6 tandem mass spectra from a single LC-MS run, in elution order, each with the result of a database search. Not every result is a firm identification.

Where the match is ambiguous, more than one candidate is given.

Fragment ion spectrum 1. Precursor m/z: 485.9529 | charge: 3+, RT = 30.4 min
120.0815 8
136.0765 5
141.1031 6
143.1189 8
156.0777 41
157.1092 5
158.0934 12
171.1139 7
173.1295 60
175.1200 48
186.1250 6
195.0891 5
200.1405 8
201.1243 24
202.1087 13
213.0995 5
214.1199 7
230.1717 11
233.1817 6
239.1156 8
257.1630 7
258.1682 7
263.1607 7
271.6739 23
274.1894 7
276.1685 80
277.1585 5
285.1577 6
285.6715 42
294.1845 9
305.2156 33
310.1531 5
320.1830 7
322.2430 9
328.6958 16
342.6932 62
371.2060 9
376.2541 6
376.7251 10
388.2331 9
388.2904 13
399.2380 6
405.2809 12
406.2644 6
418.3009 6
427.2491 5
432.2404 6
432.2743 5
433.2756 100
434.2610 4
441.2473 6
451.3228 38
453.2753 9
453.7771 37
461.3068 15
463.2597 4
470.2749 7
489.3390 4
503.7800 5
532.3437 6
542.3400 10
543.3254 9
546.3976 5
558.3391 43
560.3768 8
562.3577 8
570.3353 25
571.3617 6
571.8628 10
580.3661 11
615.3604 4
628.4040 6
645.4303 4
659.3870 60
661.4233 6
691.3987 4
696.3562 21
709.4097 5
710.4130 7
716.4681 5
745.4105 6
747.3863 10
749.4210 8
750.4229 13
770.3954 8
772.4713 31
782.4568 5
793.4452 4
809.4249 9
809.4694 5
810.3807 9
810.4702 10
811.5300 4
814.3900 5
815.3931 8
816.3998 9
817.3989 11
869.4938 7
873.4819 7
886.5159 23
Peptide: [TMTpro]-QHNLTAVNVR, probability 0.98
Mods: a TMTpro tag on the N-terminus
Precursor mass error: +6.2 ppm
Interpreted peaks: {"433.2756": "b1", "342.6932": "b3^2+", "659.3870": "y6", "175.1200": "y1", "558.3391": "y5", "285.6715": "b2^2+", "305.2156": "tag ion", "772.4713": "y7", "570.3353": "b2", "886.5159": "y8", "158.0934": "y1-NH3", "405.2809": "a1", "542.3400": "a2", "371.2060": "y3-NH3", "388.2331": "y3", "274.1894": "y2", "869.4938": "y8-NH3", "257.1630": "y2-NH3", "470.2749": "y4-NH3", "441.2473": "b5-NH3^2+", "285.1577": "int. AVN", "399.2380": "b4^2+", "503.7800": "y9-NH3^2+", "157.1092": "y1-H2O", "277.1585": "b2-NH3^2+"}

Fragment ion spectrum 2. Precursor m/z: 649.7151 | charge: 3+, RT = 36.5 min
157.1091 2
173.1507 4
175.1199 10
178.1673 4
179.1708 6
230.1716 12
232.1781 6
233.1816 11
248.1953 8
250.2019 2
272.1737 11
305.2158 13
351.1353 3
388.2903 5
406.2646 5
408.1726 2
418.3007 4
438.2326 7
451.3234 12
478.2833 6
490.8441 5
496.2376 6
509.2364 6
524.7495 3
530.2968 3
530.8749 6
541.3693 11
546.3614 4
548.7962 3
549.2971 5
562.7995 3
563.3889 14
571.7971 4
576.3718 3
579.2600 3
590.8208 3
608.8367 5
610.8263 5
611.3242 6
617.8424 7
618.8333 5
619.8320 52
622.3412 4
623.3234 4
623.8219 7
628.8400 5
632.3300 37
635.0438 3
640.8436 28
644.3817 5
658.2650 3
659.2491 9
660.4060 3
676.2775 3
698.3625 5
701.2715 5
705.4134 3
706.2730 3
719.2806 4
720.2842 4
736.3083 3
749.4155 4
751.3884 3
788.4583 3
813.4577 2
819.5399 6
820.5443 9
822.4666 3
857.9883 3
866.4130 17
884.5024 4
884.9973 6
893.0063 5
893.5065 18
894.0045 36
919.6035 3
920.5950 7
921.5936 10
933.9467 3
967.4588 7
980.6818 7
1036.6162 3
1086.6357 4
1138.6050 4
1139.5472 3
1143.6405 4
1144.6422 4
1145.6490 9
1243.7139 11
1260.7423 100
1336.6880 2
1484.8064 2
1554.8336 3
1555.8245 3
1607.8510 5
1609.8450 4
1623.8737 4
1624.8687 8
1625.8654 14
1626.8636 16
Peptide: [TMTpro]-TSEEDTPK[TMTpro]K[TMTpro], probability 0.75
Interpreted peaks: {"866.4130": "b5", "305.2158": "tag ion", "451.3234": "y1", "541.3693": "y4^2+", "967.4588": "b6", "980.6818": "y3", "490.8441": "y3^2+", "406.2646": "b1", "622.3412": "b3", "751.3884": "b4"}

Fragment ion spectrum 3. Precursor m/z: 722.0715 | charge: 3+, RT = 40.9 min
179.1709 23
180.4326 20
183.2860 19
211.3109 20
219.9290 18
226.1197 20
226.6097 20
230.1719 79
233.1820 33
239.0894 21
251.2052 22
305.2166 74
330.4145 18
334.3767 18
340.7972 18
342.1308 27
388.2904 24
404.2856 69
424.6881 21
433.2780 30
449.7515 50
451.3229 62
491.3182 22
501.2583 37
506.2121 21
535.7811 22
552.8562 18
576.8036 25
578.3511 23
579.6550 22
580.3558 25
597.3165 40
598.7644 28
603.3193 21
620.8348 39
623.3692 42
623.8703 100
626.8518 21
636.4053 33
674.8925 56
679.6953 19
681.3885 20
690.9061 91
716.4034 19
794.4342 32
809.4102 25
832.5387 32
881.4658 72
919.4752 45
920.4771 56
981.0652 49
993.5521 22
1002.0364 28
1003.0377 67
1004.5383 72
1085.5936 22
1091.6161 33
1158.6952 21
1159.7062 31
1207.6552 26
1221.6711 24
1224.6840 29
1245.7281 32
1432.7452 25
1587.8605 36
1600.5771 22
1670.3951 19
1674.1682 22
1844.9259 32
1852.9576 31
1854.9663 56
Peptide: [TMTpro]-VSSPEDSPAGTPQRK[TMTpro], probability 0.90
Mods: a TMTpro tag on the N-terminus and a TMTpro tag on K15
Precursor mass error: +6.7 ppm
Interpreted peaks: {"305.2166": "tag ion", "404.2856": "b1", "451.3229": "y1", "919.4752": "b6", "623.3692": "y9^2+", "1245.7281": "y9", "832.5387": "y4", "578.3511": "b3", "491.3182": "b2", "1158.6952": "y8"}

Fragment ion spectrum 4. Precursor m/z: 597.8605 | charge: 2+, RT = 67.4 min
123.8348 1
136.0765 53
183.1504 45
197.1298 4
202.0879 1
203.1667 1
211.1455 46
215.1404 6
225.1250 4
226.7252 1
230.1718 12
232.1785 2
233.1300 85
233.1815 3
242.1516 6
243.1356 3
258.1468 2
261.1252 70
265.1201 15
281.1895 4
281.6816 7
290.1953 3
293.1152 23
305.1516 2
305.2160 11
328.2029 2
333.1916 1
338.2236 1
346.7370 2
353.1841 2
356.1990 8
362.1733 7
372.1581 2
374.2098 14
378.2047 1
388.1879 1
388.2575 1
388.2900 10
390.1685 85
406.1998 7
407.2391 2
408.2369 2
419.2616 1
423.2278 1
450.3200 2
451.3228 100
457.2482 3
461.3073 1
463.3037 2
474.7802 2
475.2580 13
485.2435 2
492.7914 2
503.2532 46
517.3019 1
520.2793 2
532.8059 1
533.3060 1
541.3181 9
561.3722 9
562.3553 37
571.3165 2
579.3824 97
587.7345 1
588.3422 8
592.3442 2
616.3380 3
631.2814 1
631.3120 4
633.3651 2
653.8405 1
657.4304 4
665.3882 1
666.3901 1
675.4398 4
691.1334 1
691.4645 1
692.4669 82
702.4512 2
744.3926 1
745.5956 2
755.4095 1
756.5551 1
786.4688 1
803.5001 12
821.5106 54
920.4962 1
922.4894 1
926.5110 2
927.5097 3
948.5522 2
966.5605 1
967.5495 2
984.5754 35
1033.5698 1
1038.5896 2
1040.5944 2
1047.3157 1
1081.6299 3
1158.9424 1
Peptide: [Acetyl]-YPSLLQK[TMTpro], probability 0.30
Interpreted peaks: {"451.3228": "y1", "579.3824": "y2", "390.1685": "b3", "692.4669": "y3", "136.0765": "Imm-Y", "503.2532": "b4", "562.3553": "y2-NH3", "475.2580": "a4", "305.2160": "tag ion", "561.3722": "y2-H2O", "588.3422": "a5", "362.1733": "a3", "242.1516": "int. LQ", "675.4398": "y3-NH3", "616.3380": "b5", "485.2435": "b4-H2O", "372.1581": "b3-H2O", "744.3926": "b6"}

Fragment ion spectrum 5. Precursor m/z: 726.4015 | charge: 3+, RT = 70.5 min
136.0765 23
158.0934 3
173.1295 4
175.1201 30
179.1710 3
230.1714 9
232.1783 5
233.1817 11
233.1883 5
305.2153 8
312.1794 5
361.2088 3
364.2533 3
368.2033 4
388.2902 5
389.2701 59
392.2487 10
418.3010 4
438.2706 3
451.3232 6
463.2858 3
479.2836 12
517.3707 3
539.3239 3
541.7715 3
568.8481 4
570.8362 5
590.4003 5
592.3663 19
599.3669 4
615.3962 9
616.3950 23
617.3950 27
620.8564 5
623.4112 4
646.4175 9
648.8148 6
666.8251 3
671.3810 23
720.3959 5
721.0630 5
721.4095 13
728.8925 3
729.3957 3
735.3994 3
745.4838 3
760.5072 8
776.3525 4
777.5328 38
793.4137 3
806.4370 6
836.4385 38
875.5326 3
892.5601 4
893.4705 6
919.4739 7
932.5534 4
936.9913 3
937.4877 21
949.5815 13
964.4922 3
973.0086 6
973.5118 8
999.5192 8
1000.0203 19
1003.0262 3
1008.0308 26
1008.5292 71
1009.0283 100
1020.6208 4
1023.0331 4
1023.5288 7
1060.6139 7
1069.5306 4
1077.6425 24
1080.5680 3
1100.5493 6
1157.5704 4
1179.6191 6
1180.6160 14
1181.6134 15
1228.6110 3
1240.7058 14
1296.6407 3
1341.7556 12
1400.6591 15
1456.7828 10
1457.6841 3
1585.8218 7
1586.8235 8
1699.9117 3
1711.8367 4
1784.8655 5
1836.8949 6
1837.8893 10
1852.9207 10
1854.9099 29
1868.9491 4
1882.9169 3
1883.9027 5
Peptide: [TMTpro]-SSLEDTYGAGDGLK[TMTpro]R, probability 0.99
Mods: a TMTpro tag on the N-terminus and a TMTpro tag on K14
Precursor mass error: +9.4 ppm
Interpreted peaks: {"389.2701": "y4^2+", "836.4385": "b5", "777.5328": "y4", "175.1201": "y1", "1077.6425": "y8", "136.0765": "Imm-Y", "671.3810": "y10^2+", "937.4877": "b6", "592.3663": "b3", "1400.6591": "b11", "1240.7058": "y9", "949.5815": "y6", "721.4095": "b4", "479.2836": "b2", "1341.7556": "y10", "1456.7828": "y11", "392.2487": "b1", "305.2153": "tag ion", "760.5072": "y4-NH3", "1586.8235": "y12 M+1", "1060.6139": "y8-NH3", "919.4739": "b6-H2O", "1585.8218": "y12", "893.4705": "y14^2+", "1100.5493": "b7", "620.8564": "y9^2+", "720.3959": "precursor-H2O^3+", "590.4003": "y2-NH3", "1157.5704": "b8", "932.5534": "y6-NH3", "1020.6208": "y7", "892.5601": "y5", "729.3957": "y11^2+ M+1", "539.3239": "y8^2+", "364.2533": "a1", "1228.6110": "b9", "158.0934": "y1-NH3", "793.4137": "y12^2+", "438.2706": "y5-NH3^2+", "1457.6841": "b12", "728.8925": "y11^2+", "875.5326": "y5-NH3"}

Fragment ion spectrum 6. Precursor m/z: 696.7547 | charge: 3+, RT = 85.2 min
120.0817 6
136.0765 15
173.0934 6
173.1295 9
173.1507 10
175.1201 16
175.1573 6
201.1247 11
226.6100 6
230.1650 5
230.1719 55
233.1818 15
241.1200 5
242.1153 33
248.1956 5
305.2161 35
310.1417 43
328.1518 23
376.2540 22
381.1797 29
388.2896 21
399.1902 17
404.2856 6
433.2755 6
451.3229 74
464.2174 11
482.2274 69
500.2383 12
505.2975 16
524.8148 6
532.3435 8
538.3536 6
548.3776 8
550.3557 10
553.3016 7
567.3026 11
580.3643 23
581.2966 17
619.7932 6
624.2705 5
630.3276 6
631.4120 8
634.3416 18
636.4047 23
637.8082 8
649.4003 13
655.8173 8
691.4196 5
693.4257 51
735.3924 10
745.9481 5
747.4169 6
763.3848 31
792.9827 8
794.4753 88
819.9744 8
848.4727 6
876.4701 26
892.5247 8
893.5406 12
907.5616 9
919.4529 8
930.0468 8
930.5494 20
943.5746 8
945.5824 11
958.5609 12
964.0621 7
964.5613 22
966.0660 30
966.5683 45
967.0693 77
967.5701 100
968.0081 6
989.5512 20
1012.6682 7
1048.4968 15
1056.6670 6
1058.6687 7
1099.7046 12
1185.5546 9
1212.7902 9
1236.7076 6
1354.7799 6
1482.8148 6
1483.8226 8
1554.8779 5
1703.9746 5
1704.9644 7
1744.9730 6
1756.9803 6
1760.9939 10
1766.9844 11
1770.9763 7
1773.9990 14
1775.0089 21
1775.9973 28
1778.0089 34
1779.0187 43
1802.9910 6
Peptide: [TMTpro]-AEEELLSK[TMTpro]EK[TMTpro], probability 0.99
Mods: a TMTpro tag on the N-terminus, a TMTpro tag on K8 and a TMTpro tag on K10
Precursor mass error: +6.1 ppm
Interpreted peaks: {"451.3229": "y1", "305.2161": "tag ion", "763.3848": "b4", "876.4701": "b5", "580.3643": "y2", "376.2540": "b1", "989.5512": "b6", "634.3416": "b3", "505.2975": "b2", "1099.7046": "y4", "550.3557": "y4^2+", "735.3924": "a4", "1212.7902": "y5", "1012.6682": "y3", "848.4727": "a5", "745.9481": "b8-H2O^2+"}

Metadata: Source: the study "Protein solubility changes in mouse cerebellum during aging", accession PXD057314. The sample was prepared from Mus musculus. The study examines how protein solubility in mouse cerebellum changes with age, profiling soluble and insoluble (insolubilome) tissue fractions. Samples were pooled in one 18-plex TMT set, and each run is one basic pH reverse phase fraction of that pooled mix. Sample conditions: run type: fraction series; material: cerebellum; fraction: 64. Protease: trypsin. Mass spectrometer: Orbitrap Exploris 480. Fragmentation method: HCD.